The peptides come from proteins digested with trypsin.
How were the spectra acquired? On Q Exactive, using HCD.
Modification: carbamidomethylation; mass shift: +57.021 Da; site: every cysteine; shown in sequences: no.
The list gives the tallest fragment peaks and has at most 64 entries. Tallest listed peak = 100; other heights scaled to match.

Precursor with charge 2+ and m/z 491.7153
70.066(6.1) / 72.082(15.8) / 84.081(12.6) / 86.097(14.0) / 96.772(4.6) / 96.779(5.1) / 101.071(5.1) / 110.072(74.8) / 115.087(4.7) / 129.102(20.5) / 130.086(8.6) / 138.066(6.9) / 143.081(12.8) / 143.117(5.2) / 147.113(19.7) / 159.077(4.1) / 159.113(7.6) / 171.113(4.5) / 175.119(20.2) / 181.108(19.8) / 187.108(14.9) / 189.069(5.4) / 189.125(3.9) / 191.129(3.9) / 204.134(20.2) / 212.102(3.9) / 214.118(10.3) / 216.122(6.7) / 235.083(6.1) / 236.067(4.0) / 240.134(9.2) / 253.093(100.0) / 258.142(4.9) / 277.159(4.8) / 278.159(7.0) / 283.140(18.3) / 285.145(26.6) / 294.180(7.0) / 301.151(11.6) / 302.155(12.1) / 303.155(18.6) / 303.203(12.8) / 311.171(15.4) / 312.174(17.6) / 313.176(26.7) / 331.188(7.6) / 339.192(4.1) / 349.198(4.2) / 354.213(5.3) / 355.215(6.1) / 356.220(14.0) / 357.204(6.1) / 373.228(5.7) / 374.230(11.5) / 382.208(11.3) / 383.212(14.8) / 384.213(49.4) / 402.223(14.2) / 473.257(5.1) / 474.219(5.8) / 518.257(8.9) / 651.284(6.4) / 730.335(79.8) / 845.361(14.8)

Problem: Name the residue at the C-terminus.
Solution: R, that is, arginine.

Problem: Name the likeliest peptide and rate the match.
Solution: HDPDDVER
Certainty: fairly confident, 95%

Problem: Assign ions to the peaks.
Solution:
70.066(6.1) [immonium P] / 72.082(15.8) [immonium V] / 84.081(12.6) [?] / 86.097(14.0) [?] / 96.772(4.6) [?] / 96.779(5.1) [?] / 101.071(5.1) [?] / 110.072(74.8) [immonium H] / 115.087(4.7) [?] / 129.102(20.5) [?] / 130.086(8.6) [?] / 138.066(6.9) [?] / 143.081(12.8) [?] / 143.117(5.2) [?] / 147.113(19.7) [?] / 159.077(4.1) [?] / 159.113(7.6) [?] / 171.113(4.5) [?] / 175.119(20.2) [y1] / 181.108(19.8) [?] / 187.108(14.9) [?] / 189.069(5.4) [?] / 189.125(3.9) [?] / 191.129(3.9) [?] / 204.134(20.2) [?] / 212.102(3.9) [?] / 214.118(10.3) [?] / 216.122(6.7) [?] / 235.083(6.1) [b2-H2O] / 236.067(4.0) [?] / 240.134(9.2) [?] / 253.093(100.0) [b2] / 258.142(4.9) [?] / 277.159(4.8) [?] / 278.159(7.0) [?] / 283.140(18.3) [?] / 285.145(26.6) [?] / 294.180(7.0) [?] / 301.151(11.6) [?] / 302.155(12.1) [?] / 303.155(18.6) [?] / 303.203(12.8) [?] / 311.171(15.4) [?] / 312.174(17.6) [?] / 313.176(26.7) [?] / 331.188(7.6) [?] / 339.192(4.1) [?] / 349.198(4.2) [?] / 354.213(5.3) [?] / 355.215(6.1) [?] / 356.220(14.0) [?] / 357.204(6.1) [?] / 373.228(5.7) [?] / 374.230(11.5) [?] / 382.208(11.3) [?] / 383.212(14.8) [?] / 384.213(49.4) [?] / 402.223(14.2) [?] / 473.257(5.1) [?] / 474.219(5.8) [?] / 518.257(8.9) [y4] / 651.284(6.4) [?] / 730.335(79.8) [y6] / 845.361(14.8) [y7]

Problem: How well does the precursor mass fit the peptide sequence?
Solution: The expected m/z is 491.7149, making the error +0.9 ppm.

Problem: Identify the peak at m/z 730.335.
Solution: m/z 730.335: y6, the last 6 residues (PDDVER), charge 1+.